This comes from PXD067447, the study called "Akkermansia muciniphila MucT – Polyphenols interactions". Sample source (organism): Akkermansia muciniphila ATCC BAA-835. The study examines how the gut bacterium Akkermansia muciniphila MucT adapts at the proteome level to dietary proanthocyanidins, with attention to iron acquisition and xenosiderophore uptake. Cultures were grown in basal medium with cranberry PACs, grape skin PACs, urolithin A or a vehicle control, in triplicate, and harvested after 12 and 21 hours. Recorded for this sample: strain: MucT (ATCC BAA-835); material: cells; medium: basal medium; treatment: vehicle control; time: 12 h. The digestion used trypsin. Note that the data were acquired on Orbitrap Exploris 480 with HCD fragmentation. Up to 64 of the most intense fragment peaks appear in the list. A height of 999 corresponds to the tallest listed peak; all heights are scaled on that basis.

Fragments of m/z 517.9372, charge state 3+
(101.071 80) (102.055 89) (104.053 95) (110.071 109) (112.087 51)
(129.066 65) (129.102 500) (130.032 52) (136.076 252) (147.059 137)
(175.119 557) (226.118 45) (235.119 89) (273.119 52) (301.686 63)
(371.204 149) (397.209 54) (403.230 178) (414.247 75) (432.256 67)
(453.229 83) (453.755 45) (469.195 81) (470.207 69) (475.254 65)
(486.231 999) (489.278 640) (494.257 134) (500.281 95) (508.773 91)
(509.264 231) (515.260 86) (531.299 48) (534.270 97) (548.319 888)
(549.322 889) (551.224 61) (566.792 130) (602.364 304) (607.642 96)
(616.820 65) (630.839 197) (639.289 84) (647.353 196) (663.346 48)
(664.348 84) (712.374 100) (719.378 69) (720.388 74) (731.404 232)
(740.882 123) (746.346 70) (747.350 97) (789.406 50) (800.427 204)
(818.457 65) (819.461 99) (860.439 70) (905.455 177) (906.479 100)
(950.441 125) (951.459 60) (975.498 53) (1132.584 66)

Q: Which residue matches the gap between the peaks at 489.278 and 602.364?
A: A gap of 113.086 fits leucine or isoleucine (L/I), residue mass 113.084.

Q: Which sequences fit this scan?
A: AGYKNIC(+71.04)EIGKER, high

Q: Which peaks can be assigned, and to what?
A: a2 at 101.071, E immonium at 102.055, R-NH3 immonium at 112.087, b2 at 129.066, Y immonium at 136.076, y1 at 175.119, y5^2 at 301.686, y3-H2O at 414.247, y3 at 432.256, y7^2 at 453.229, y11^3 at 475.254, y4 at 489.278, y12^3 at 494.257, b5 at 534.270, y9^2 at 566.792, y5 at 602.364, y10^2 at 630.839, b6 at 647.353, y11^2 at 712.374, y6 at 731.404, y12^2 at 740.882, y7 at 905.455, b8 at 950.441, y9 at 1132.584